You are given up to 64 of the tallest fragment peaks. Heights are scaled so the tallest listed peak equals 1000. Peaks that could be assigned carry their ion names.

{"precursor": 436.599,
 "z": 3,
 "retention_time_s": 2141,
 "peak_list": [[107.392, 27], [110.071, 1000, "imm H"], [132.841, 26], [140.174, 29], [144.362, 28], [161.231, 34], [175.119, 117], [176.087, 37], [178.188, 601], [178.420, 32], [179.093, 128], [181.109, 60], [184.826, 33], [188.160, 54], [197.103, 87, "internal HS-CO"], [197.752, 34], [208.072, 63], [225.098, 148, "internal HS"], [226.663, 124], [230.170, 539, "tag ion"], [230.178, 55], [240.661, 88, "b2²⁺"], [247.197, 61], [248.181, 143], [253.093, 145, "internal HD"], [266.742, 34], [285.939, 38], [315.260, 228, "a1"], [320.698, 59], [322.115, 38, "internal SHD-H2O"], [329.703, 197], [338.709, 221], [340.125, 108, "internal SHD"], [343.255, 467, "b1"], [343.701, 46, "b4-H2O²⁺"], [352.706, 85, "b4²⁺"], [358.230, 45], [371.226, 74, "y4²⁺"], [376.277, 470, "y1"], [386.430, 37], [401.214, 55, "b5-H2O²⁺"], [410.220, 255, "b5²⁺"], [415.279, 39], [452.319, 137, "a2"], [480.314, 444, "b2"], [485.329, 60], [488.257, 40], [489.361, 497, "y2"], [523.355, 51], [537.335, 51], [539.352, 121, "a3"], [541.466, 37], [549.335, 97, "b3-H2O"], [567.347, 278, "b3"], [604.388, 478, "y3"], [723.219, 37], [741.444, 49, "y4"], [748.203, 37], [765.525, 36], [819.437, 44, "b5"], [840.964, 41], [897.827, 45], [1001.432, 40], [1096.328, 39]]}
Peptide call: (tmt)-LHSHDIK(tmt) - very strong, 99%
Mods: a TMT 6/10/11-plex tag on the N-terminus and a TMT 6/10/11-plex tag on K7 | Chemical formula: C53[13C]8H100N14[15N]2O15 | Matched intensity: 68% | Bonds covered: 6 of 6 | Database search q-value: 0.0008 | Source protein: Stromal cell-derived factor 2-like protein 1 (SDF2L1, Q9HCN8) | Location: 53-59 | Residues the ladder does not order: none

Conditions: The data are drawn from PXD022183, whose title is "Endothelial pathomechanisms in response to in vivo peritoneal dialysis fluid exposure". Species sampled: Homo sapiens. Digestion enzyme: trypsin. Precursors were fragmented using HCD; instrument: Q Exactive.